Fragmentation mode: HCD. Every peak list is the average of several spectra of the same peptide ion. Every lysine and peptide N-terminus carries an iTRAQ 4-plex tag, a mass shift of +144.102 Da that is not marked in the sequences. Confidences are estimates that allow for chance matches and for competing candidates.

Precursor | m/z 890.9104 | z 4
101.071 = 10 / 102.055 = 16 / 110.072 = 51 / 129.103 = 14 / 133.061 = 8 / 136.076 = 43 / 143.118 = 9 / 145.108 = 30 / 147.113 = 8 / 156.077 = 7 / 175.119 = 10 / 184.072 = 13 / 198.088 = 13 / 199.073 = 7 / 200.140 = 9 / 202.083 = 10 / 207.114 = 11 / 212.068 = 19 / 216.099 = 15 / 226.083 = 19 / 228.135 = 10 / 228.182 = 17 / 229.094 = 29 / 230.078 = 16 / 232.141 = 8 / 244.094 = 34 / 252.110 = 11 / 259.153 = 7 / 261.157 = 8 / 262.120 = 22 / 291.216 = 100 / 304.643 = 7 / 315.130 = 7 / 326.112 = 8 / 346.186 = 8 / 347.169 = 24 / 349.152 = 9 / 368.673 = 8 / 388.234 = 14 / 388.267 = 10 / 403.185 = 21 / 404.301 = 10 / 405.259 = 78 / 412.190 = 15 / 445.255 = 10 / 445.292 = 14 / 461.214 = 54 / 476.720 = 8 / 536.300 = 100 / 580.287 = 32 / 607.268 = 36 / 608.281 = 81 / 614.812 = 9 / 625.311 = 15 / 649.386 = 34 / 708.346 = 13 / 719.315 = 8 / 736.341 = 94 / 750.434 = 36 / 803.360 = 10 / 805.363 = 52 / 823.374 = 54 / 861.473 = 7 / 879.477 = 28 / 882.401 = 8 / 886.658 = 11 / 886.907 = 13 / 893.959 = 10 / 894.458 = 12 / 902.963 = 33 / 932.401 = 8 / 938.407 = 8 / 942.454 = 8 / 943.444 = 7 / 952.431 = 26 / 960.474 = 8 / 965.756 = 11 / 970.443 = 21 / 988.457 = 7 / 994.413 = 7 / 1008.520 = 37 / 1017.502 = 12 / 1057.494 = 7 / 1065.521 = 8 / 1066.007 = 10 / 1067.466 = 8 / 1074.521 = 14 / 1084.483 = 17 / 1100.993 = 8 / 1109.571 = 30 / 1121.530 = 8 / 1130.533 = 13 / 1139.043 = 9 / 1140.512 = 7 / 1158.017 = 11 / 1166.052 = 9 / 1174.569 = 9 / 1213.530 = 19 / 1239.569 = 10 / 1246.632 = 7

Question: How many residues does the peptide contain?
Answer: A total of 27 residues.

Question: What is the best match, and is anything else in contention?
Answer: SDNFQSFNEAENNDGKDNHTEETIMNK
How sure: high, 99%
Also possible: none in contention

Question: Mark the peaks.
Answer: {"y(1)": 291.22, "y(2)": 405.26, "y(3)": 536.30, "y(4)": 649.39, "y(5)": 750.43, "y(6)": 879.48, "y(7)": 1008.52, "y(8)": 1109.57, "y(9)": 1246.63, "y(13)++": 902.96, "y(14)++": 960.47, "y(15)++": 1017.50, "y(16)++": 1074.52, "y(17)++": 1139.04, "y(18)++": 1174.57, "b(1)": 232.14, "b(2)": 347.17, "b(3)": 461.21, "b(4)": 608.28, "b(5)": 736.34, "b(6)": 823.37, "b(7)": 970.44, "b(8)": 1084.48, "b(9)": 1213.53, "b(17)++": 1100.99, "b(18)++": 1158.02, "y(2)-NH3": 388.23, "y(6)-H2O": 861.47, "y(9)-H2O++": 614.81, "y(13)-H2O++": 893.96, "y(13)-NH3++": 894.46, "y(16)-H2O++": 1065.52, "y(16)-NH3++": 1066.01, "y(17)-NH3++": 1130.53, "y(18)-NH3++": 1166.05, "b(5)-NH3": 719.32, "b(6)-H2O": 805.36, "b(7)-H2O": 952.43, "b(8)-NH3": 1067.47, "a(4)": 580.29, "a(5)": 708.35, "a(7)": 942.45, "precursor-NH3++++": 886.66, "int. QS-H2O": 198.09, "int. DN-CO": 202.08, "int. QS": 216.10, "int. NE-H2O": 226.08, "int. NN": 229.09, "int. DN": 230.08, "int. NE": 244.09, "int. NH": 252.11, "int. NF": 262.12, "int. NEA": 315.13, "int. TIM": 346.19, "int. SFN": 349.15, "int. DGK": 445.26, "Q immonium": 101.07, "E immonium": 102.06, "H immonium": 110.07, "cleaved tag": 145.11, "precursor-NH3++++ iso1": 886.91, "a(7) iso1": 943.44}

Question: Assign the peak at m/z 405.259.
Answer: The annotation at m/z 405.259 is y(2), which stands for the last 2 residues (NK), charge 1+.